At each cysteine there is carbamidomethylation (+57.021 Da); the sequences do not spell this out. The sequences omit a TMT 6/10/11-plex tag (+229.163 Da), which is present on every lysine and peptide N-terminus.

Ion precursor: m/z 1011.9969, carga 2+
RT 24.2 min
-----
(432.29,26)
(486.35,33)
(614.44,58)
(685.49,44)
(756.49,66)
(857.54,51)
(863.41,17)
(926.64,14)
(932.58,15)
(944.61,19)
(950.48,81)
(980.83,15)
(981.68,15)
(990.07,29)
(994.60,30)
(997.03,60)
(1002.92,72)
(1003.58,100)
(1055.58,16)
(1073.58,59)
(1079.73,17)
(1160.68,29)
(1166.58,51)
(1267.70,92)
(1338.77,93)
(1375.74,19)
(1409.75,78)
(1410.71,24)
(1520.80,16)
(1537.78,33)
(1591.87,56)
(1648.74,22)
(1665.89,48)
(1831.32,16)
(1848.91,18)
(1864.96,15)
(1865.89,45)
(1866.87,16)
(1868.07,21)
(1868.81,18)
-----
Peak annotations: 432.29 [y4]; 863.41 [y8]; 950.48 [y9 +S]; 1079.73 [y10 +E]; 1166.58 [y11 +S]; 1267.70 [y12 +T]; 1338.77 [y13 +A]; 1409.75 [y14 +A]; 1537.78 [y15 +Q]; 1665.89 [y16 +Q]; 486.35 [b2 +QQ]; 614.44 [b3 +Q]; 685.49 [b4 +A]; 756.49 [b5 +A]; 857.54 [b6 +T]; 944.61 [b7 +S]; 1073.58 [b8 +E]; 1160.68 [b9 +S]; 1375.74 [b11 +SQ]; 1591.87 [b13 +SE]; 1848.91 [b16 +ASV]; 932.58 [y9-18]; 1520.80 [y15-17]; 1648.74 [y16-17]; 926.64 [b7-18]; 1055.58 [b8-18]; 1002.92 [precursor-18^2]; 1410.71 [y14+i]
Leading candidate: QQQAATSESSQSEASVR
Conf.: 99%
Chemical formula: C77[13C]4H136N25[15N]O34
Calculated monoisotopic mass: 2021.9817 Da
Mass error: -1.2 ppm
Bonds covered: 12 of 16
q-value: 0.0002
Protein match: E3 ubiquitin-protein ligase HUWE1 (HUWE1, Q7Z6Z7)
Stretches of unproven order: S10-Q11, S12-E13, A14-V16

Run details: Source species: Homo sapiens. The digest was prepared with trypsin. For these measurements the instrument was Orbitrap Fusion Lumos and fragmentation was done by CID. Fragments were measured at unit resolution, so match them within 0.5 m/z.